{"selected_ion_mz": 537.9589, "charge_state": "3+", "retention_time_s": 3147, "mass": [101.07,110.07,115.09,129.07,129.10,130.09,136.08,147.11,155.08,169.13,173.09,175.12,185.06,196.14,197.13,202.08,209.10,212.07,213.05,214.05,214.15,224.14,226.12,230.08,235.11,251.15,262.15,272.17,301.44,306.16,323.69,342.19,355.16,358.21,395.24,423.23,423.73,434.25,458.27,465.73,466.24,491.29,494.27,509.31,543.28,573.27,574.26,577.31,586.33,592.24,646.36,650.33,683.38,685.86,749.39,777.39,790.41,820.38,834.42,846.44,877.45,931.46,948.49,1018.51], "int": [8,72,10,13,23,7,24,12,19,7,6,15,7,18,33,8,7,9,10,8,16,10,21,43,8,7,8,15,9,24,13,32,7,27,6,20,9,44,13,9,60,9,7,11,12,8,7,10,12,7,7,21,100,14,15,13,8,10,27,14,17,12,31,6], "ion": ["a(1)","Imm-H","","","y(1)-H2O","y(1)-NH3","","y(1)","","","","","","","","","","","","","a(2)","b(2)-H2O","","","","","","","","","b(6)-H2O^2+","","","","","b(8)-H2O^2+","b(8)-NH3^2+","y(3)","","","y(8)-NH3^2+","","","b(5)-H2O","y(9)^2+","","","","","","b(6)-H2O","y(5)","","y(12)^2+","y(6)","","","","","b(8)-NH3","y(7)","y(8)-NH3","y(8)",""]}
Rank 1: QIATLHAQVTDMRK (confidence 99%)
Modified residues: none | Monoisotopic mass: 1610.8563 Da | Matched intensity: 41% | Backbone bonds with an ion: 8 of 13 | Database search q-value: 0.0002 | Residues the ladder does not order: Q1-I2, A3-L5, T10-D11, M12-R13

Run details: The sample comes from Sus scrofa domesticus. For digestion, trypsin was used. Fragmentation was carried out by HCD, with Q Exactive HF as the instrument.